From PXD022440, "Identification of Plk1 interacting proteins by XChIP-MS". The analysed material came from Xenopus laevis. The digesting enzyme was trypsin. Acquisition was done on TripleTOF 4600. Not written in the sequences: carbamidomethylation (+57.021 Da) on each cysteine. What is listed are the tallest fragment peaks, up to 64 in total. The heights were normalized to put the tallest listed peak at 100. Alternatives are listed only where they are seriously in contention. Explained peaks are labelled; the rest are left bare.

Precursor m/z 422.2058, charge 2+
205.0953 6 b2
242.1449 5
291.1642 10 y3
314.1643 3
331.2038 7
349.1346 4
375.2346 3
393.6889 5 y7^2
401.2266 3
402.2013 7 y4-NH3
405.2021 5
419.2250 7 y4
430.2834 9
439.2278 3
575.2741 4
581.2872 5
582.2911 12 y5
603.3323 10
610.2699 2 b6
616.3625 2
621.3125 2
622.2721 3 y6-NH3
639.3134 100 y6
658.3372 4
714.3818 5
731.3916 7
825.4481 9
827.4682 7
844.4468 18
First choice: GFGYQGSK
Confidence: 0.99
Modifications: none | Explained intensity: 57% | Backbone bonds with an ion: 6 of 7 | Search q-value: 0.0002 | Observed mass: 842.397 Da